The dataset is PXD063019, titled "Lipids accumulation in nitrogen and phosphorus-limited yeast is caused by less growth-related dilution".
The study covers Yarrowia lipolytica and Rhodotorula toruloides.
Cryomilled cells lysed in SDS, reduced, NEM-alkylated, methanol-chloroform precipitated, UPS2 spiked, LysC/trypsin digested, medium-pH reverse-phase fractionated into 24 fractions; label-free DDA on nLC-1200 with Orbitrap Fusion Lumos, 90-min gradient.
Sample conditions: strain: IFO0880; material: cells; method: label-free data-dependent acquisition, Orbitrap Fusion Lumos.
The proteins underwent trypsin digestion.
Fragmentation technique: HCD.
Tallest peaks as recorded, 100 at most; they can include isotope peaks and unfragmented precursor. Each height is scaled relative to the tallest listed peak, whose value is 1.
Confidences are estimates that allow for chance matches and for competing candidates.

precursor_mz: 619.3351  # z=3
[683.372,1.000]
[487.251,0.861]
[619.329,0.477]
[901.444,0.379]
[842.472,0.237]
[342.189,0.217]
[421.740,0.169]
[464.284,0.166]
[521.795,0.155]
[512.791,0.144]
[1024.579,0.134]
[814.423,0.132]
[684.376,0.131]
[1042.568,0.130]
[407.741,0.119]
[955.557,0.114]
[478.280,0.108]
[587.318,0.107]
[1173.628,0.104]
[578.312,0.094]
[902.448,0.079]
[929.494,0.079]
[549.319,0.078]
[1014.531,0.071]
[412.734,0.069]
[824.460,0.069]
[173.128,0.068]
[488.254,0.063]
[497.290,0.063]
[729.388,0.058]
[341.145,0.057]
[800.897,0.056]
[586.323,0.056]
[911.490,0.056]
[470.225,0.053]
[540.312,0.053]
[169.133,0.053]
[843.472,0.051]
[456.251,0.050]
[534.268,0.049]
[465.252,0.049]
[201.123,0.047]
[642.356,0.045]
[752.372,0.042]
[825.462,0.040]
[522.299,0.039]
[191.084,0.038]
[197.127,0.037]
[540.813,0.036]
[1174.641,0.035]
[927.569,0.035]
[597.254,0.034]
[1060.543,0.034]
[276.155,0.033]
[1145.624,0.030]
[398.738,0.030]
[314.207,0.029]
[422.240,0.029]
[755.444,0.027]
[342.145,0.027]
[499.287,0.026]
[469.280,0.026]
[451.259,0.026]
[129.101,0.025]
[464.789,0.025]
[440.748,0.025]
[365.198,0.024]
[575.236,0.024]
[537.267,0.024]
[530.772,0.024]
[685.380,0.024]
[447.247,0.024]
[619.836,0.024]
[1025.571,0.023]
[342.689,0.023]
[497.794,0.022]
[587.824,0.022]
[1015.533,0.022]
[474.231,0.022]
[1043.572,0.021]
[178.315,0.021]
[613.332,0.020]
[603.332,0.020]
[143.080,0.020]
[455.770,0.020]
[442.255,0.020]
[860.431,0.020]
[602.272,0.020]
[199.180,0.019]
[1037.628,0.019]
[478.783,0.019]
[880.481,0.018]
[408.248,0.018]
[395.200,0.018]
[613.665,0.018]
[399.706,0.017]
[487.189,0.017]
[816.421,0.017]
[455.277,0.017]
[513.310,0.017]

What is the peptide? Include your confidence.
KREVESLLSMPVPNEK - 99%

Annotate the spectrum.
y1-H2O: 129.101
int(PV-CO): 169.133
int(SL-CO): 173.128
int(PV): 197.127
int(SL): 201.123
y2: 276.155
int(SLL): 314.207
int(PNE): 341.145
int(PNE) iso1: 342.145
y6++: 342.189
y6++ iso1: 342.689
b6++: 365.198
b7-H2O++: 412.734
b7++: 421.740
b7++ iso1: 422.240
b8-H2O++: 469.280
y4-NH3: 470.225
b8++: 478.280
b8++ iso1: 478.783
y4: 487.251
y4 iso1: 488.254
b9-H2O++: 512.791
b4: 513.310
b9++: 521.795
b9++ iso1: 522.299
int(PVPNE): 537.267
b10-H2O++: 578.312
y5: 586.323
b10++: 587.318
b10++ iso1: 587.824
parent-H2O+++: 613.332
parent-H2O+++ iso1: 613.665
b5: 642.356
y6: 683.372
y6 iso1: 684.376
y6 iso2: 685.380
b6: 729.388
b7-H2O: 824.460
b7-H2O iso1: 825.462
b7: 842.472
b7 iso1: 843.472
y8: 901.444
y8 iso1: 902.448
b8: 955.557
y9: 1014.531
y9 iso1: 1015.533
b9-H2O: 1024.579
b10: 1173.628
b10 iso1: 1174.641

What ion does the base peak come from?
m/z 683.372 is labelled y6, which refers to the last 6 residues (PVPNEK), charge 1+.

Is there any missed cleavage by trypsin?
Yes: after K1 and R2 (2 in all).